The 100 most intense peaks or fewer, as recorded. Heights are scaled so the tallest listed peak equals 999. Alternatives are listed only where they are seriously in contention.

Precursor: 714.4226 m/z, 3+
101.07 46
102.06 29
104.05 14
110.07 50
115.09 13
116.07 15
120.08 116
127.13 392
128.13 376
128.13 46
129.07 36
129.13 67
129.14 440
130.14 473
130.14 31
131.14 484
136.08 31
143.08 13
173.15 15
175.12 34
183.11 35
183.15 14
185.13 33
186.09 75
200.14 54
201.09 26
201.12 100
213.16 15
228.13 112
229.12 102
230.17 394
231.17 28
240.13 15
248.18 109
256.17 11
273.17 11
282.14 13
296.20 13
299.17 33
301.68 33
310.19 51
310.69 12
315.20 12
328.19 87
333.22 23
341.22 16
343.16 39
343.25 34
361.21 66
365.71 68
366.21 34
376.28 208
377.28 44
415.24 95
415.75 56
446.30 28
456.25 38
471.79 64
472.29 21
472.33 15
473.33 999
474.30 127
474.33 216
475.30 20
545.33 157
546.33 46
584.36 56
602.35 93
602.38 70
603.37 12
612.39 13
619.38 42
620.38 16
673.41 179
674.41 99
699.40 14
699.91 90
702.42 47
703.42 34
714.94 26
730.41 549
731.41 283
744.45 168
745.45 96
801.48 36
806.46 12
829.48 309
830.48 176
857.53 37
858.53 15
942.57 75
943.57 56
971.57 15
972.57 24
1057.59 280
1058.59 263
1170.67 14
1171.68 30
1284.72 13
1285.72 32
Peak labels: y1 = 376.28 | y2 = 473.33 | y3 = 602.38 | y4 = 673.41 | y5 = 744.45 | y6 = 857.53 | y7 = 971.57 | b1 = 361.21 | b2 = 474.30 | b3 = 545.33 | b4 = 602.35 | b5 = 730.41 | b6 = 829.48 | b7 = 942.57 | b8 = 1057.59 | b9 = 1170.67 | b10 = 1284.72 | y3-H2O = 584.36 | a1 = 333.22 | a2 = 446.30 | a5 = 702.42 | a6 = 801.48 | internal AA-CO = 115.09 | internal AG = 129.07 | internal AA = 143.08 | internal IA = 185.13 | internal GQ = 186.09 | internal QV-CO = 200.14 | internal AE = 201.09 | internal LD-CO = 201.12 | internal VL = 213.16 | internal QV = 228.13 | internal LD = 229.12 | internal LAA = 256.17 | internal NLA = 299.17 | internal VLD = 328.19 | internal QVL = 341.22 | internal DIN = 343.16 | internal QVLD = 456.25 | Imm-Q = 101.07 | Imm-E = 102.06 | Imm-M = 104.05 | cleaved tag = 230.17 | tag reporter = 127.13 | tag reporter = 128.13 | tag reporter = 128.13 | tag reporter = 129.13 | tag reporter = 129.14 | tag reporter = 130.14 | tag reporter = 130.14 | tag reporter = 131.14 | cleaved tag+i = 231.17 | y1+i = 377.28 | y2+i = 474.33 | b2+i = 475.30 | b3+i = 546.33 | y3+i = 603.37 | y4+i = 674.41 | a5+i = 703.42 | b5+i = 731.41 | y5+i = 745.45 | b6+i = 830.48 | y6+i = 858.53 | b7+i = 943.57 | b8+i = 1058.59
ID: [TMT6plex]-MIAGQVLDINLAAEPK[TMT6plex] [99%]
Elemental formula: C90[13C]8H167N21[15N]2O27S
Theoretical neutral mass: 2140.2332 Da
Explained intensity: 87%
Backbone bonds with an ion: 15 of 15
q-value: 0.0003
Protein's organism: Homo sapiens
Precursor neutral mass: 2140.246 Da
Order taken from the database: none

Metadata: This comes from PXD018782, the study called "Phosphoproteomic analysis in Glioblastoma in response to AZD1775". The origin of the sample is Homo sapiens. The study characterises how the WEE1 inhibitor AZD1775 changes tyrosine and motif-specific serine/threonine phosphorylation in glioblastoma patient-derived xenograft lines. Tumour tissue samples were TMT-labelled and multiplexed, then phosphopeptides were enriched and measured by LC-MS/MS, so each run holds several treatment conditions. Proteins were subjected to digestion with trypsin. Spectra were acquired by HCD fragmentation.